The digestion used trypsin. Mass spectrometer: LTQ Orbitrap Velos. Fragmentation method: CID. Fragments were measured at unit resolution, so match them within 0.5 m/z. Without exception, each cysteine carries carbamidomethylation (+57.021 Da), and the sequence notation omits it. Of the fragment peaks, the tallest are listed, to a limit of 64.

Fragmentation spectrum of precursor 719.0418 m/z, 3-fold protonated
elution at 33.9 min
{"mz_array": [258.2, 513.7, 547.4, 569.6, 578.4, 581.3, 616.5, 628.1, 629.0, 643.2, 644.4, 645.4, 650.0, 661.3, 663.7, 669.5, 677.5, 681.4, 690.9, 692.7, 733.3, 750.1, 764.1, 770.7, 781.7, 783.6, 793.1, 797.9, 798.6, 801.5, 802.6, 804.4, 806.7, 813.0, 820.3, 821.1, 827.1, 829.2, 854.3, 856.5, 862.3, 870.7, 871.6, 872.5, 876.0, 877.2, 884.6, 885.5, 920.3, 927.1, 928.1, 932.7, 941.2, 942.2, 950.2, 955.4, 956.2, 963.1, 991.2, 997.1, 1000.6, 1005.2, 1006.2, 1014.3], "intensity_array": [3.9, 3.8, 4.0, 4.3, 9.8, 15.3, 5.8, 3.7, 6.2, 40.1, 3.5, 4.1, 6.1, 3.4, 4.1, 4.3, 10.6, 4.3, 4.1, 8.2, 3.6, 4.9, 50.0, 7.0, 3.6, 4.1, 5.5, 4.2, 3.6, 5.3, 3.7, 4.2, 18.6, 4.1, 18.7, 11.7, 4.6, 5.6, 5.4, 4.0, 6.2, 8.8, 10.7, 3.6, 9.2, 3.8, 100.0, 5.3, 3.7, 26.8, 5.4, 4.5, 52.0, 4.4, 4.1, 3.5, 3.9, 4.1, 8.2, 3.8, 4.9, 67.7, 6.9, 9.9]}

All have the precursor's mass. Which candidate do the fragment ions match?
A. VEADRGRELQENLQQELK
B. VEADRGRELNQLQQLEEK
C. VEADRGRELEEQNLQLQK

C
b and y ions that find a matching peak: 10 for A, 9 for B and 15 for C.

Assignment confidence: almost certain
Peak labels: b10++ (578.4), y14+++ (581.3), b11++ or y16+++ (643.2), y11-H2O++ (677.5), b13++ (764.1), y13++ (793.1), b14++ (820.3), y7 (871.6), y7 M+1 (872.5), b15++ (884.6), b16++ (941.2), y8 (1000.6), b17++ (1005.2)